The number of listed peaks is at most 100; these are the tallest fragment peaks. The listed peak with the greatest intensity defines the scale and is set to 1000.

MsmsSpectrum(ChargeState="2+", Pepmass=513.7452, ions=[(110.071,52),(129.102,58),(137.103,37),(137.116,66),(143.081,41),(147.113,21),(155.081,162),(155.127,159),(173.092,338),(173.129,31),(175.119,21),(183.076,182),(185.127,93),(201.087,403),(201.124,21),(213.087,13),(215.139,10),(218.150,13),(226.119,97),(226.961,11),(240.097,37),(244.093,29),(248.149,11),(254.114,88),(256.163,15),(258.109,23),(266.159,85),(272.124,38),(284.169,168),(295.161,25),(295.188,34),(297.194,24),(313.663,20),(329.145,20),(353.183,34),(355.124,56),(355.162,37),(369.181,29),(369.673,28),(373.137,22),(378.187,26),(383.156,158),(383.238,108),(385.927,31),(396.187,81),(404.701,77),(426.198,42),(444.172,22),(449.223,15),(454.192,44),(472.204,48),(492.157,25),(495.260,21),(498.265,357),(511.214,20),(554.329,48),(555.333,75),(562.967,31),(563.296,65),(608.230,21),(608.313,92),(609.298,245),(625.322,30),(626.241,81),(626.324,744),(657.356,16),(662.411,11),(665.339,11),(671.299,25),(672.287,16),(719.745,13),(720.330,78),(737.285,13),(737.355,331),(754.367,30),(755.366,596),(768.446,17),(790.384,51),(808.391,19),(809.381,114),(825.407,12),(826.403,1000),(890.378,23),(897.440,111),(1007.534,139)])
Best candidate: EAAEQDVEK[+8.0142], 99%
Monoisotopic mass: 1025.4757 Da | Mass error: +0.2 ppm | Explained intensity: 77% | Backbone bonds with an ion: 8 of 8 | Source protein: Large ribosomal subunit protein eL13 (RPL13, P26373) | Taxon: Homo sapiens | Residues whose order the peaks leave open: none
Peak annotations: 137.116 [y1-H2O] | 143.081 [internal AA] | 155.127 [y1] | 173.092 [a2] | 183.076 [b2-H2O] | 201.087 [b2] | 240.097 [internal EQ-H2O] | 244.093 [internal QD] | 254.114 [b3-H2O] | 258.109 [internal EQ] | 266.159 [y2-H2O] | 272.124 [b3] | 284.169 [y2] | 313.663 [y5++] | 329.145 [internal AEQ] | 355.124 [internal EQD-H2O] | 369.181 [y6-H2O++] | 369.673 [y6-NH3++] | 373.137 [internal EQD] | 378.187 [y6++] | 383.156 [b4-H2O] | 383.238 [y3] | 404.701 [y7-H2O++] | 444.172 [internal AEQD] | 449.223 [y8++] | 472.204 [internal EQDV] | 498.265 [y4] | 511.214 [b5-H2O] | 608.313 [y5-H2O] | 609.298 [y5-NH3] | 626.241 [b6-H2O] | 626.324 [y5] | 737.355 [y6-H2O] | 755.366 [y6] | 808.391 [y7-H2O] | 809.381 [y7-NH3] | 826.403 [y7] | 897.440 [y8]

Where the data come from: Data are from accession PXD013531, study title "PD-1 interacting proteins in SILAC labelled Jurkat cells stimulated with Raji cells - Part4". Sample organism: Homo sapiens. Experimental condition: strain: Jurkat T cells with heavy-labelled Raji B cells; material: PD-1-OST affinity-purified complexes from cell lysate; extract: Strep-Tactin affinity purification. Digest: trypsin. Note that the instrument was Orbitrap Fusion Lumos. Fragment peaks have been charge-reduced to 1+ wherever their charge could be determined.